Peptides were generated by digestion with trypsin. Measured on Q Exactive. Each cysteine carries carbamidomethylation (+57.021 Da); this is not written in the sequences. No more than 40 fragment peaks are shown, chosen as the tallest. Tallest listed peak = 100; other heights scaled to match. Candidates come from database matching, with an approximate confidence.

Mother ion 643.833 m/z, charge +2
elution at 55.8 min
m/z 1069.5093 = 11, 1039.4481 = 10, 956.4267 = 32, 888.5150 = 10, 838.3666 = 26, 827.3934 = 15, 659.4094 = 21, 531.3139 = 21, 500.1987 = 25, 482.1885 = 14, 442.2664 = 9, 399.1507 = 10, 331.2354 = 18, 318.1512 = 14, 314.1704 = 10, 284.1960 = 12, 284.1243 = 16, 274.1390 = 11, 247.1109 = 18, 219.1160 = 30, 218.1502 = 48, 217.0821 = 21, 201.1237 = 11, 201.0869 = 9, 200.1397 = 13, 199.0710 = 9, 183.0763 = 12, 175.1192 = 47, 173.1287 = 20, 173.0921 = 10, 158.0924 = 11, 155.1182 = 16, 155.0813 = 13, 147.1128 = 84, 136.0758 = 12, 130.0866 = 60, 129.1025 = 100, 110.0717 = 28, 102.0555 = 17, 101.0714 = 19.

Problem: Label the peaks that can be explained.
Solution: [(147.1128, "y_1 +K"), (218.1502, "y_2 +A"), (331.2354, "y_3 +L"), (531.3139, "y_5 +AE"), (659.4094, "y_6 +K"), (888.5150, "y_8 +TQ"), (183.0763, "b_2 +(pyro)-QA"), (284.1243, "b_3 +T"), (399.1507, "b_4 +D"), (500.1987, "b_5 +T"), (827.3934, "b_8 +QKA"), (956.4267, "b_9 +E"), (1069.5093, "b_10 +L"), (129.1025, "y_1-H2O"), (130.0866, "y_1-NH3"), (200.1397, "y_2-H2O"), (201.1237, "y_2-NH3"), (442.2664, "y_4-H2O"), (482.1885, "b_5-H2O"), (155.0813, "a_2"), (173.0921, "internal-AT"), (199.0710, "internal-TD-H2O"), (201.0869, "internal-AE"), (217.0821, "internal-TD"), (314.1704, "internal-AEL"), (101.0714, "Imm-Q"), (102.0555, "Imm-E")]

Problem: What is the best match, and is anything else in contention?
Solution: (pyro)-QATDTQKAELAK 99%

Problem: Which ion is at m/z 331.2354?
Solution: What appears at m/z 331.2354 is y_3, namely the last 3 residues (LAK), charge 1+.

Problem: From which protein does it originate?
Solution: Toluene tolerance protein Ttg2D (ttg2D, A0ABR4RKD7), residues 91 to 102.

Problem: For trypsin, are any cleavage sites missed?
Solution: 1, after K7.